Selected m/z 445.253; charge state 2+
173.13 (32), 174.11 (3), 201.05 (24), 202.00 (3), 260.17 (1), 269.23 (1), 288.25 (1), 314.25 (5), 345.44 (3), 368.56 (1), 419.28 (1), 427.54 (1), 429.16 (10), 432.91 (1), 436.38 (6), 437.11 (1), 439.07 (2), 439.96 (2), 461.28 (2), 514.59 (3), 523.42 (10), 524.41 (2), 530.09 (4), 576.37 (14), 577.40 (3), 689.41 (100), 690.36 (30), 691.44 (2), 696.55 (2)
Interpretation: SILDSINK (fairly high) / AEIDSVKK (very low)
Chemical formula: C38H68N10O14; Theoretical neutral mass: 888.4916 Da; Cleavages seen: 3 of 7; Measured neutral mass: 888.491 Da
Matched peaks, taking the likeliest candidate:
y6 689.41
a2 173.13
y6 13C 690.36
b2 201.05
y5 576.37
b4 429.16
parent-H2O²⁺ 436.38
b3 314.25
y5 13C 577.40
y6²⁺ 345.44

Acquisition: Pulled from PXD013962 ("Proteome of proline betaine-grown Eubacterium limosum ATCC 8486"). Species of origin: Eubacterium limosum. Sample details: strain: ATCC 8486; material: cells; medium: defined medium with 50 mM proline betaine; treatment: growth substrate proline betaine. Digestion protease: trypsin. The spectra were recorded on Orbitrap Fusion. Fragments were measured at unit resolution, so match them within 0.5 m/z.